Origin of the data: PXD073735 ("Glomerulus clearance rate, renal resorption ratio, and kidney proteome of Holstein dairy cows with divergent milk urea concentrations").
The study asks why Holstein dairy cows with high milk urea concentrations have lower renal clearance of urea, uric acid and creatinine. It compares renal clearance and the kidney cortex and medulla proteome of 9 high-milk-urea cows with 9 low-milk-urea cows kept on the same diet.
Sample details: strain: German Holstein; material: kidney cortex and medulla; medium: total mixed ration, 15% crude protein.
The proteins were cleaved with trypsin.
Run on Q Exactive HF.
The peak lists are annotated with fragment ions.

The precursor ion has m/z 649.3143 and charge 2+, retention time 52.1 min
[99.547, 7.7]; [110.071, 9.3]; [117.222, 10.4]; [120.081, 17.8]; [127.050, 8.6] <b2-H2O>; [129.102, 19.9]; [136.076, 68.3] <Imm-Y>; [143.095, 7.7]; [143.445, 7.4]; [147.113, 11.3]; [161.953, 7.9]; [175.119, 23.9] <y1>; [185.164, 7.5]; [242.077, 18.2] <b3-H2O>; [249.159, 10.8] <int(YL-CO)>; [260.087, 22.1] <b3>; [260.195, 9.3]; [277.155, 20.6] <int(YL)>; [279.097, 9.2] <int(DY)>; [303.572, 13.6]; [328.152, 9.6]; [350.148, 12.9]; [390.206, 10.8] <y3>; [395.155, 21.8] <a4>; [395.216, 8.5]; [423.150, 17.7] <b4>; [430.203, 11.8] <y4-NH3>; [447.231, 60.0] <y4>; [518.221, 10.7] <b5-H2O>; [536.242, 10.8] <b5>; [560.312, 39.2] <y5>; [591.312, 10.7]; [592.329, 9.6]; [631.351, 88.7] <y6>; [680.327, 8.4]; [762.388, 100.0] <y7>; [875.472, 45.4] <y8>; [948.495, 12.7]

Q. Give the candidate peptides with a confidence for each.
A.
1. GSDYLMALGSQR 0.99